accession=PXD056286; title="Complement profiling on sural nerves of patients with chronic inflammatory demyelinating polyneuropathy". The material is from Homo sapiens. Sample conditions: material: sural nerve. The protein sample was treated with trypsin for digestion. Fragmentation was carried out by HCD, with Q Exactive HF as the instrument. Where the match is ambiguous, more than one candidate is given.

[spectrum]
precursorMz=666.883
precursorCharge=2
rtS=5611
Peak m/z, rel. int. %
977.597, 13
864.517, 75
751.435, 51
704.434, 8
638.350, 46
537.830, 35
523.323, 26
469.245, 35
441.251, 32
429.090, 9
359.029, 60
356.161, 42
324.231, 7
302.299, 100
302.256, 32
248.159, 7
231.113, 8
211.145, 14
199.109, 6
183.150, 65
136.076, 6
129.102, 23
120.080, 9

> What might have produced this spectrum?
  (pyro)-QFPILLDFKTK [very high, 99%]

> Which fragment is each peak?
  120.08 F immonium
  129.10 y(1)-18
  183.15 int. PI-28
  211.15 int. PI
  231.11 a(2)
  248.16 y(2)
  356.16 b(3)
  441.25 a(4)
  469.25 b(4)
  523.32 y(4)
  537.83 y(9)^2+
  638.35 y(5)
  751.44 y(6)
  864.52 y(7)
  977.60 y(8)

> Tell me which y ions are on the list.
y2, y4, y5, y6, y7, y8 and y9.

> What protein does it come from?
Heparin cofactor 2 (SERPIND1, P05546), residues 229 to 239.